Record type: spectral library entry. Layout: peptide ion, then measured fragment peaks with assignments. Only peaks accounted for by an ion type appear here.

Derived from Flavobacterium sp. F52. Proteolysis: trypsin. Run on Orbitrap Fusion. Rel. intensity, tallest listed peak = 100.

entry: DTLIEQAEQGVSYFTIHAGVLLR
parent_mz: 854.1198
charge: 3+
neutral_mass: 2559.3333
peak_mz: [312.155, 330.165, 401.284, 415.258, 443.250, 563.835, 572.285, 628.410, 688.884, 700.351, 765.471, 766.932, 771.390, 848.452, 886.474, 895.482, 922.489, 930.996, 979.605, 986.518, 995.032, 1050.544, 1059.552, 1116.094]
rel: [88, 85, 14, 20, 38, 21, 24, 35, 46, 23, 62, 97, 39, 21, 13, 90, 13, 100, 27, 27, 50, 17, 86, 19]
ann: ["b3-H2O", "b3", "y3", "a4", "b4", "y10²⁺", "b5", "y6", "y12²⁺", "b6", "y7", "y14²⁺", "b7", "precursor-NH3³⁺", "y16-H2O²⁺", "y16²⁺", "y17-NH3²⁺", "y17²⁺", "y9", "y18-NH3²⁺", "y18²⁺", "y19-H2O²⁺", "y19²⁺", "y20²⁺"]
Confidence in the match: firm, 99%

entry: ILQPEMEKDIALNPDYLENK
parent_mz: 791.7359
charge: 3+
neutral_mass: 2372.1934
peak_mz: [261.157, 355.232, 390.201, 439.715, 487.182, 496.738, 497.236, 542.768, 544.767, 588.791, 634.833, 666.344, 716.346, 748.397, 781.362, 787.918, 878.422, 992.469, 1000.985, 1001.478, 1001.977, 1009.988, 1065.511, 1066.012, 1074.021]
rel: [4, 21, 4, 21, 7, 7, 7, 4, 5, 5, 5, 11, 6, 5, 6, 5, 60, 19, 4, 9, 13, 100, 11, 18, 5]
ann: ["y2", "b3", "y3", "y7²⁺", "int(PEME)", "y8²⁺", "y8²⁺ iso1", "b9²⁺", "y9-NH3²⁺", "y10²⁺", "b11²⁺", "y5", "y18³⁺", "b13²⁺", "y6", "b14-H2O²⁺", "y7", "y8", "y17-H2O²⁺", "y17-NH3²⁺", "y17-NH3²⁺ iso1", "y17²⁺", "y18-NH3²⁺", "y18-NH3²⁺ iso1", "y18²⁺"]
Confidence in the match: firm, 99%

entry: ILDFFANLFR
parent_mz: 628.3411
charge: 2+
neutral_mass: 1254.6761
peak_mz: [342.207, 435.268, 457.743, 481.209, 489.270, 549.318, 619.821, 620.352, 767.417, 914.486, 1012.474, 1029.508, 1142.595]
rel: [22, 7, 7, 5, 6, 26, 16, 63, 57, 19, 9, 100, 12]
ann: ["b3", "y3", "y7²⁺", "int(DFFA)", "b4", "y4", "precursor-NH3²⁺", "y5", "y6", "y7", "y8-NH3", "y8", "y9"]
Confidence in the match: firm, 99%

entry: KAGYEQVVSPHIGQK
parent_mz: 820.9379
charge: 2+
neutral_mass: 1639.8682
peak_mz: [332.193, 420.226, 445.273, 456.239, 531.252, 549.260, 598.801, 660.294, 679.385, 683.851, 692.862, 721.369, 747.889, 748.386, 756.900, 759.371, 766.413, 776.386, 811.933, 812.430, 857.447, 865.483, 875.456, 962.494, 964.556]
rel: [36, 11, 11, 8, 12, 27, 43, 13, 62, 14, 22, 17, 48, 79, 58, 11, 64, 54, 17, 100, 9, 61, 19, 10, 10]
ann: ["y3", "b4", "y4", "int(EQVV)", "b5-H2O", "b5", "b11²⁺", "b6-NH3", "y6", "b13²⁺", "y12²⁺", "y13²⁺", "b14²⁺", "y14-NH3²⁺", "y14²⁺", "b7-NH3", "y7", "b7", "precursor-H2O²⁺", "precursor-NH3²⁺", "b8-H2O", "y8", "b8", "b9", "y9"]
Confidence in the match: firm, 99%